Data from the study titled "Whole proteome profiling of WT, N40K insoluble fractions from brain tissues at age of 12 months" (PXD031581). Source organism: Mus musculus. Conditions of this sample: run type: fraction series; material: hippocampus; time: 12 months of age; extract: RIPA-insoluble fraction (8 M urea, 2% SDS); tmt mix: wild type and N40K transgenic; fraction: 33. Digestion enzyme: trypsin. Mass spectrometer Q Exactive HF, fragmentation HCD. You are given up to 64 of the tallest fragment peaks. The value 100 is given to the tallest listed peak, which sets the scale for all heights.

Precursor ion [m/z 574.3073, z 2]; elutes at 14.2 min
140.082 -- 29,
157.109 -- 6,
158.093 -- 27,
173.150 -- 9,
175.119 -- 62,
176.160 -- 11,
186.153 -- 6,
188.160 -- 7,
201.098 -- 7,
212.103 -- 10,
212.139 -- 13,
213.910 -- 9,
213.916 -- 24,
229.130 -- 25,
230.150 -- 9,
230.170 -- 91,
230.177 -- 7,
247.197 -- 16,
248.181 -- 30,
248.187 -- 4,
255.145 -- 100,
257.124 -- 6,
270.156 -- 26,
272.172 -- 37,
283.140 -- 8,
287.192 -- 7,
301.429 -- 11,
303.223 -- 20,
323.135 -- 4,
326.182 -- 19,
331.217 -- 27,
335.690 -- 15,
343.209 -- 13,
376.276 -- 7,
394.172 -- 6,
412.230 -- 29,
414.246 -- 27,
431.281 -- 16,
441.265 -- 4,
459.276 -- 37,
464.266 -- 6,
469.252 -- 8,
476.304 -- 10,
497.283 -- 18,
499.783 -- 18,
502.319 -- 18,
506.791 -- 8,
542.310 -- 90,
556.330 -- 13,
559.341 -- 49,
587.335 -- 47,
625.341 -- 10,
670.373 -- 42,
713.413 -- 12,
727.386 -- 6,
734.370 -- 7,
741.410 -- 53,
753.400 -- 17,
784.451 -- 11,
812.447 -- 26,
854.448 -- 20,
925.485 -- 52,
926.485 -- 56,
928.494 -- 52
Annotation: 157.109 (y1-H2O), 158.093 (y1-NH3), 175.119 (y1), 230.170 (cleaved tag), 255.145 (y2-NH3), 272.172 (y2), 303.223 (a1), 326.182 (y3-NH3), 331.217 (b1), 343.209 (y3), 414.246 (y4), 431.281 (a2), 441.265 (b2-H2O), 459.276 (b2), 497.283 (y5-CH4SO), 542.310 (precursor-CH4SO 2+), 559.341 (a3), 587.335 (b3), 625.341 (y6-CH4SO), 670.373 (b4-CH4SO), 734.370 (b4), 741.410 (b5-CH4SO), 753.400 (y7-CH4SO), 812.447 (b6-CH4SO)
Sequence: [+229.1629]-TQQM[+15.9949]AAPR
Estimated probability: 99%
Alternatives: none found
Modifications: a TMT 6/10/11-plex tag on the N-terminus and oxidation on M4 | Molecular formula: C44[13C]4H83N14[15N]O15S | Calculated mass: 1146.6018 Da | Intensity explained: 58% | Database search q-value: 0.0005 | From protein: Pre-mRNA-processing factor 17 (Cdc40, Q9DC48) | Stretches of unproven order: none